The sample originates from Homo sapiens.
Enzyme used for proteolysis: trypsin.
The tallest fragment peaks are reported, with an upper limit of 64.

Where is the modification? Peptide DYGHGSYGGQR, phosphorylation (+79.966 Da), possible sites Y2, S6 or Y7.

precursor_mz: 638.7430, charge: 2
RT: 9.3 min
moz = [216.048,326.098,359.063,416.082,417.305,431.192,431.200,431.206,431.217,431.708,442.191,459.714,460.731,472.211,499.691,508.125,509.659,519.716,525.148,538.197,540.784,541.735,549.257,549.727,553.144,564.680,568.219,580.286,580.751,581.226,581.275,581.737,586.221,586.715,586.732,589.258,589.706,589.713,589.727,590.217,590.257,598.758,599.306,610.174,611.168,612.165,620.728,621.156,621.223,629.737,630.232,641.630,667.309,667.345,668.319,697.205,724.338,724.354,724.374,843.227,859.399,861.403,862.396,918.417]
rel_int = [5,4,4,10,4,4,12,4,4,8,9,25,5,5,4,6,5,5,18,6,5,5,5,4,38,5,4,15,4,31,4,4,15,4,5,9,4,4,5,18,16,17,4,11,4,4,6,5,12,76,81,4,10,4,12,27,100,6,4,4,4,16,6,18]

Putting the modification on Y2 matches y9++ at 459.714, b4 at 553.144 and y7 at 724.338; putting it on S6 does not. Ion evidence (b4 at 553.144, b6 at 697.205 and y7 at 724.338) fits Y2, not Y7. The modified site is Y2, giving DY[Phospho]GHGSYGGQR.

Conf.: secure, 99%
Labelled peaks:
* 359.063 = b2
* 416.082 = b3
* 431.200 = y8++
* 459.714 = y9++
* 525.148 = a4
* 553.144 = b4
* 580.286 = y5
* 581.226 = y10++
* 610.174 = b5
* 629.737 = prec-H2O++
* 630.232 = prec-NH3++
* 667.309 = y6
* 697.205 = b6
* 724.338 = y7
* 861.403 = y8
* 918.417 = y9